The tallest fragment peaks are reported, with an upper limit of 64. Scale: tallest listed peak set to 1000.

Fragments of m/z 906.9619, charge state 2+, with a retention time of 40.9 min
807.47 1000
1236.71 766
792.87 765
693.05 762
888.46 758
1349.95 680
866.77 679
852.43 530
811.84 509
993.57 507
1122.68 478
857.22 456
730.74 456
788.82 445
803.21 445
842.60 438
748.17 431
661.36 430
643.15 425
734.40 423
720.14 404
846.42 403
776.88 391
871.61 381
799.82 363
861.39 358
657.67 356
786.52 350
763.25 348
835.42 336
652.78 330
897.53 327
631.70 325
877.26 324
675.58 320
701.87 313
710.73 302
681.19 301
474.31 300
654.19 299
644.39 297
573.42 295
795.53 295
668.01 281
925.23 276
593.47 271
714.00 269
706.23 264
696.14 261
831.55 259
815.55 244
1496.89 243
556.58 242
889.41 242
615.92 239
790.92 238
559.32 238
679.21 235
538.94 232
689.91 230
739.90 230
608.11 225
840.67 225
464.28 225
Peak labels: [(474.31, "y4"), (573.42, "y5"), (807.47, "y7"), (993.57, "y8"), (1122.68, "y9"), (1236.71, "y10"), (1349.95, "y11"), (675.58, "y11(2+)"), (1496.89, "y12"), (464.28, "b5"), (559.32, "b6-H2O")]
Best candidate: GGTTFLNEWYAVDLVK, almost certain
Modified residues: none
Elemental formula: C85H125N19O25
Error: -0.1 ppm
Explained intensity: 21%
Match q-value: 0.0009

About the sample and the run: Conditions of this sample: run type: fraction series; organism: Candidatus Nanohaloarchaeum antarcticus with Halorubrum lacusprofundi (enrichment co-culture); material: cells (whole cell protein extract); extract: SDS-PAGE gel slice, in-gel trypsin digest; fraction: gel slice 95-175 kDa. The digesting enzyme was trypsin. These spectra were measured on Orbitrap Fusion Lumos. Fragments were measured at unit resolution, so match them within 0.5 m/z.